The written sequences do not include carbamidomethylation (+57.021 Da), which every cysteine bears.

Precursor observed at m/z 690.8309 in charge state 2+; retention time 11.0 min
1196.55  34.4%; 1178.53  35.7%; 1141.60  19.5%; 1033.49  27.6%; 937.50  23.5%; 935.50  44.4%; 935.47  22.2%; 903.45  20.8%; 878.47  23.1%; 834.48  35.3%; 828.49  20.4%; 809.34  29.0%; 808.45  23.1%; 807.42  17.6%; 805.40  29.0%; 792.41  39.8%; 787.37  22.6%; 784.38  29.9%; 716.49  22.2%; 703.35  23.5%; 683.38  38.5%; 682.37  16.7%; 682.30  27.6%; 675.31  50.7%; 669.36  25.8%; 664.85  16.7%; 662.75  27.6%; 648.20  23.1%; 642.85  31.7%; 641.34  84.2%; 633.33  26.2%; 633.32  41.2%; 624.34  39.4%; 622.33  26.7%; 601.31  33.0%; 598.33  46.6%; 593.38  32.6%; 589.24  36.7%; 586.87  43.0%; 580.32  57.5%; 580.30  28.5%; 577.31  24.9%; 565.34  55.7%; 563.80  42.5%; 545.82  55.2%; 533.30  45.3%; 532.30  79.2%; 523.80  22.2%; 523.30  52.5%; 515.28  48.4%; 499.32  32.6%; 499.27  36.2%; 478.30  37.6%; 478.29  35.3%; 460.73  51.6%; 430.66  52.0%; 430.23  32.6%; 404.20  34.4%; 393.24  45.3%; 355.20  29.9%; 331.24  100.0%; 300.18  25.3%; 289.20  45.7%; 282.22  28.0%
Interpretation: VSMQGAQNSFPSK - firm
Modifications: none
Formula: C58H93N17O20S
Precursor error: -2.2 ppm
Share of listed intensity explained: 24%
Backbone bonds with an ion: 8 of 12
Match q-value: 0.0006
Protein's organism: Saccharomyces cerevisiae
Observed mass: 1379.647 Da
Order not fixed by the main ion series: S2-M3, Q7-N8, P11-K13
Explained peaks:
1196.55  34.4% = none; 1178.53  35.7% = none; 1141.60  19.5% = none; 1033.49  27.6% = b10-NH3; 937.50  23.5% = none; 935.50  44.4% = y9; 935.47  22.2% = none; 903.45  20.8% = b9; 878.47  23.1% = y8; 834.48  35.3% = none; 828.49  20.4% = none; 809.34  29.0% = none; 808.45  23.1% = none; 807.42  17.6% = y7; 805.40  29.0% = none; 792.41  39.8% = none; 787.37  22.6% = none; 784.38  29.9% = none; 716.49  22.2% = none; 703.35  23.5% = none; 683.38  38.5% = none; 682.37  16.7% = none; 682.30  27.6% = none; 675.31  50.7% = none; 669.36  25.8% = none; 664.85  16.7% = none; 662.75  27.6% = none; 648.20  23.1% = none; 642.85  31.7% = none; 641.34  84.2% = y12^2; 633.33  26.2% = none; 633.32  41.2% = none; 624.34  39.4% = none; 622.33  26.7% = none; 601.31  33.0% = none; 598.33  46.6% = none; 593.38  32.6% = none; 589.24  36.7% = none; 586.87  43.0% = none; 580.32  57.5% = none; 580.30  28.5% = none; 577.31  24.9% = none; 565.34  55.7% = y5; 563.80  42.5% = none; 545.82  55.2% = none; 533.30  45.3% = none; 532.30  79.2% = y10^2; 523.80  22.2% = none; 523.30  52.5% = none; 515.28  48.4% = none; 499.32  32.6% = none; 499.27  36.2% = none; 478.30  37.6% = y4; 478.29  35.3% = none; 460.73  51.6% = none; 430.66  52.0% = none; 430.23  32.6% = none; 404.20  34.4% = y7^2; 393.24  45.3% = none; 355.20  29.9% = none; 331.24  100.0% = y3; 300.18  25.3% = b3-H2O; 289.20  45.7% = none; 282.22  28.0% = none

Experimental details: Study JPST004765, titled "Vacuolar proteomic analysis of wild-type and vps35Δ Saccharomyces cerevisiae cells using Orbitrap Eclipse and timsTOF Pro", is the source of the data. organism=Saccharomyces cerevisiae. Conditions of this sample: strain: BY4741; material: isolated vacuoles; genotype: vps35 deletion; time: stationary phase. The peptides result from digestion with trypsin. Fragment tolerance: 0.5 m/z.